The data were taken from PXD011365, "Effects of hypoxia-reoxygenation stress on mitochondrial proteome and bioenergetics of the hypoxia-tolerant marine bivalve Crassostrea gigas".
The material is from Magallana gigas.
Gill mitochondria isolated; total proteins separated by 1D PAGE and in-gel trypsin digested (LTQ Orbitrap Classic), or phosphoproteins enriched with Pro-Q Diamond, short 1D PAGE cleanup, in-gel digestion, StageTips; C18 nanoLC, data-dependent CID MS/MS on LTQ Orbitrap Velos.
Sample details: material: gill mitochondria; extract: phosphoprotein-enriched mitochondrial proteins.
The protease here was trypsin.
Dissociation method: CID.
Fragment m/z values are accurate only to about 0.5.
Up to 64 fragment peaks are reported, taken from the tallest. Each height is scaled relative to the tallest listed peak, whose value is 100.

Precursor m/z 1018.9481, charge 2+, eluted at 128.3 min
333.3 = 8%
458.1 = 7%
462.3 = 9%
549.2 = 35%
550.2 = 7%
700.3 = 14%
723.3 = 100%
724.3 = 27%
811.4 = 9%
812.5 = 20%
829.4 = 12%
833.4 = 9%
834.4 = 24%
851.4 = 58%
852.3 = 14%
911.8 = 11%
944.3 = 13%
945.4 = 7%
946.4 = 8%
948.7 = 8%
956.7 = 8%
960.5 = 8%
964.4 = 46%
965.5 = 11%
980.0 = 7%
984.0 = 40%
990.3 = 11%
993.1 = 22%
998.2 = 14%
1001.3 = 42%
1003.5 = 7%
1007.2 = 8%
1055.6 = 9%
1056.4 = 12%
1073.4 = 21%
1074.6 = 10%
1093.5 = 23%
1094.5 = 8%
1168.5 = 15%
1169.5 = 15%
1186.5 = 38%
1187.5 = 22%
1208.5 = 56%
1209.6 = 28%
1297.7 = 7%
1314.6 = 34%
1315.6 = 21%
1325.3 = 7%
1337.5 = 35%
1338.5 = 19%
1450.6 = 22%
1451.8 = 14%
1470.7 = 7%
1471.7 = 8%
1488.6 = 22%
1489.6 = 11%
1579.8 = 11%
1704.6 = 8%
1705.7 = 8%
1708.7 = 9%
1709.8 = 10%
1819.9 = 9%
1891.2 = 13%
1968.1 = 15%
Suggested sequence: NTIEELEDELQC[Propionamide]SEDAK
Confidence: 90%
Error: -3.7 ppm | Protein's organism: Magallana gigas | Stretches of unproven order: N1-I3, A16-K17
Annotated peaks: 333.3 (y3); 458.1 (b4); 462.3 (y4); 549.2 (y5); 550.2 (y5 isotope); 700.3 (b6); 723.3 (y6); 724.3 (y6 isotope); 811.4 (b7-H2O); 812.5 (b7-NH3); 829.4 (b7); 833.4 (y7-H2O); 834.4 (y7-NH3); 851.4 (y7); 852.3 (y7 isotope); 944.3 (b8); 945.4 (b8 isotope); 946.4 (y8-H2O); 964.4 (y8); 965.5 (y8 isotope); 1056.4 (b9-NH3); 1073.4 (b9); 1093.5 (y9); 1094.5 (y9 isotope); 1168.5 (b10-H2O); 1169.5 (b10-NH3); 1186.5 (b10); 1187.5 (b10 isotope); 1208.5 (y10); 1209.6 (y10 isotope); 1297.7 (b11-NH3); 1314.6 (b11); 1315.6 (b11 isotope); 1337.5 (y11); 1338.5 (y11 isotope); 1450.6 (y12); 1451.8 (y12 isotope); 1470.7 (b12-H2O); 1471.7 (b12-NH3); 1488.6 (b12); 1489.6 (b12 isotope); 1579.8 (y13); 1704.6 (b14); 1705.7 (b14 isotope); 1708.7 (y14); 1709.8 (y14 isotope); 1819.9 (b15)